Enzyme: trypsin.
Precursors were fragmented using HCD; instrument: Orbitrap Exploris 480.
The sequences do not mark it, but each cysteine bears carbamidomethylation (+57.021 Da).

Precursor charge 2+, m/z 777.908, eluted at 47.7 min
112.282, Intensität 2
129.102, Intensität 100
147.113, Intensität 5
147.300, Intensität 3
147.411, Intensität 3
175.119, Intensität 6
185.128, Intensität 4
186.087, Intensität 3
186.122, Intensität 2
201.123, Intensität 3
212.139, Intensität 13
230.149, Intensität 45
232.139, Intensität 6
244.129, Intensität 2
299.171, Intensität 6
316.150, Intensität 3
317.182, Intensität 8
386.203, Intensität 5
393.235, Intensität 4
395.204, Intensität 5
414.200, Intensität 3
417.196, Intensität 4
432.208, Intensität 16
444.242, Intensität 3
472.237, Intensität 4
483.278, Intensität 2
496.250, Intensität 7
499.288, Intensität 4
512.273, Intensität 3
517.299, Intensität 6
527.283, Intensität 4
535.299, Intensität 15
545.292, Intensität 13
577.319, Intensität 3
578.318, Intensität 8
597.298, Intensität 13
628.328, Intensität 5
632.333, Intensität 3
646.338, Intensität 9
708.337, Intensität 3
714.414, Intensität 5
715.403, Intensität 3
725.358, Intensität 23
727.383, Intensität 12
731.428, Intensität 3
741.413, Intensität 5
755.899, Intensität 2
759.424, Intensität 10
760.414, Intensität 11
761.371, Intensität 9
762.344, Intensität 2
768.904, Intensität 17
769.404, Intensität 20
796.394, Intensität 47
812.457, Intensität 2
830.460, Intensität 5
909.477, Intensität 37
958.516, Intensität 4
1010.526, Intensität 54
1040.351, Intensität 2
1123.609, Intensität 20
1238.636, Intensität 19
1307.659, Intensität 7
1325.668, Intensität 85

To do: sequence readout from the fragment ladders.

The precursor m/z of 777.908 at charge 2+ translates to a neutral mass of 1553.801 Da.

y ladder, starting at 19.018 for water plus a proton, read from the C-terminus:
y1 175.119: +156.101 = R
y2 232.139: +57.020 = G
y3 395.204: +163.065 = Y
y4 496.250: +101.046 = T
y5 597.298: +101.048 = T
y6 725.358: +128.060 = Q
y7 796.394: +71.036 = A
y8 909.477: +113.083 = L/I
y9 1010.526: +101.049 = T
y10 1123.609: +113.083 = L/I
y11 1238.636: +115.027 = D
y12 1325.668: +87.032 = S
Spacing between the final y ion and MH+: 229.14 = tentatively K + T, order unknown

b-ion series, N-terminus onward, starting at 1.007 (a proton):
b2 230.149: +229.142 = tentatively K + T, order unknown
b3 317.182: +87.033 = S
b4 432.208: +115.026 = D
b5 545.292: +113.084 = L/I
b6 646.338: +101.046 = T
b7 759.424: +113.086 = L/I
b8 830.460: +71.036 = A
b9 958.516: +128.056 = Q

Sequence with mass gaps: <gap 229.142>SDLTLAQTTYGR. L = Leu or Ile.

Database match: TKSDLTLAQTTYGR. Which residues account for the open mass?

Gap 229.142 -> TK (229.143)
Peptide mass: 1553.805 Da (calculated).

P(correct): 0.99
Ion assignments:
y1	175.119
y2	232.139
y3	395.204
y4	496.250
y5	597.298
y6	725.358
y7	796.394
y8	909.477
y9	1010.526
y10	1123.609
y11	1238.636
y12	1325.668
y13^2	727.383
b2	230.149
b3	317.182
b4	432.208
b5	545.292
b6	646.338
b7	759.424
b8	830.460
b9	958.516
y6-17	708.337
y12-18	1307.659
b2-18	212.139
b3-18	299.171
b4-18	414.200
b5-18	527.283
b6-18	628.328
b7-18	741.413
b8-18	812.457
a5	517.299
a7	731.428
prec-18^2	768.904
int. LA	185.128
int. SDL	316.150
int. SDLT	417.196
int. KSDL	444.242
prec-18^2+i	769.404